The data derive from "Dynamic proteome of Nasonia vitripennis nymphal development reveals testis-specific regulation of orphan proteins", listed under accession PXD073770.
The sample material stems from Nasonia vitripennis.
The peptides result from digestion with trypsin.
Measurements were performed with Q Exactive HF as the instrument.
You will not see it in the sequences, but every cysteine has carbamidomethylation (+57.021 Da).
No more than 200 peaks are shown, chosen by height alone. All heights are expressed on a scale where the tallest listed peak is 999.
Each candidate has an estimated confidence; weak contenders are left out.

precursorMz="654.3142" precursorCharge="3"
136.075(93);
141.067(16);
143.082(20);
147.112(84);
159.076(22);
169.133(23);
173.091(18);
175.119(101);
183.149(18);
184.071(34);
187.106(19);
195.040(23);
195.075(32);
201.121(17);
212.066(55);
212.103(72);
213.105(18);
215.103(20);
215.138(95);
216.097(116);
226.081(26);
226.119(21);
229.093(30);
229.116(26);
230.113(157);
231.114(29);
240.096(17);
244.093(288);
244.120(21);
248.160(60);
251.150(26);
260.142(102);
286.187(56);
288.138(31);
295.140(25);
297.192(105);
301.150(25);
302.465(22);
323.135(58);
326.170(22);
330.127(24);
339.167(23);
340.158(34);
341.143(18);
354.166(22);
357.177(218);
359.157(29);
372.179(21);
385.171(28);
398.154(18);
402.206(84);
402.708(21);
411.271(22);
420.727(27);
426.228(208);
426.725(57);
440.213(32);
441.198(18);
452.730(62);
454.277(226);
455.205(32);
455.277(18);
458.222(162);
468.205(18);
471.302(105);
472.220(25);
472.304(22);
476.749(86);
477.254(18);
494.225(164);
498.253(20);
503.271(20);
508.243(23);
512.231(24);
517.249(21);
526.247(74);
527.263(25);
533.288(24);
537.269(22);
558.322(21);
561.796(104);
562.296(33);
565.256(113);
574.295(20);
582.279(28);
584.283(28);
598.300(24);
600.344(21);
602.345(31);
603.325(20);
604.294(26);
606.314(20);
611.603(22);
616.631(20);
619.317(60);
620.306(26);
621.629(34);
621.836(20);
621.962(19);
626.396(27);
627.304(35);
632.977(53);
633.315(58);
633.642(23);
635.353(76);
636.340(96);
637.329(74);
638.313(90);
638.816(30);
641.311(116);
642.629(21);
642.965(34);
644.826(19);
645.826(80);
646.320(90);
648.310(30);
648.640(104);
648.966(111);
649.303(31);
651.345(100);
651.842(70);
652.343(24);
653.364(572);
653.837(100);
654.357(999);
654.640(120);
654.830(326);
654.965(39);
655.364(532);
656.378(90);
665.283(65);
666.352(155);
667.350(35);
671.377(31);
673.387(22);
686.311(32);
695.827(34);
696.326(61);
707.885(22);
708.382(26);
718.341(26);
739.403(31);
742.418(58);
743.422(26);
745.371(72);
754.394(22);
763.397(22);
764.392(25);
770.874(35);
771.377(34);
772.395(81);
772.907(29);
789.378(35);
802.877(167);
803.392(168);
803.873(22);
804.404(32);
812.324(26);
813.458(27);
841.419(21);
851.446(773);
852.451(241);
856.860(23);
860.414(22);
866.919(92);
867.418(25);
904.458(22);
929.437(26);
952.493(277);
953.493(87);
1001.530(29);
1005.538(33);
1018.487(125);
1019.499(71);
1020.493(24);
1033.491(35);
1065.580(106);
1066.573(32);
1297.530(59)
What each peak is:
m/z 147.112: y1
m/z 248.160: y2
m/z 666.352: y6
m/z 803.392: y7
m/z 402.206: y7^2
m/z 904.458: y8
m/z 452.730: y8^2
m/z 1033.491: y9
m/z 517.249: y9^2
m/z 638.313: y11^2
m/z 695.827: y12^2
m/z 745.371: y13^2
m/z 802.877: y14^2
m/z 866.919: y15^2
m/z 229.093: b2
m/z 472.220: b4
m/z 686.311: b6
m/z 602.345: y6-64
m/z 739.403: y7-64
m/z 508.243: y9-18^2
m/z 606.314: y11-64^2
m/z 770.874: y14-64^2
m/z 212.066: b2-17
m/z 340.158: b3-17
m/z 632.977: parent-64^3
m/z 648.310: parent-18^3
m/z 648.640: parent-17^3
m/z 402.708: y7^2 isotope
m/z 633.315: parent-64^3 isotope
m/z 638.816: y11^2 isotope
m/z 667.350: y6 isotope
m/z 771.377: y14-64^2 isotope
m/z 867.418: y15^2 isotope
Suggested sequence: NNKDVDLEETHGTLM(+15.99)TK - 99%
Modifications: oxidation on M15; Cleavages seen: 11 of 16; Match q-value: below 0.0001; Organism: Nasonia vitripennis; Precursor neutral mass: 1959.921 Da; Order taken from the database: L7-E8, G12-M15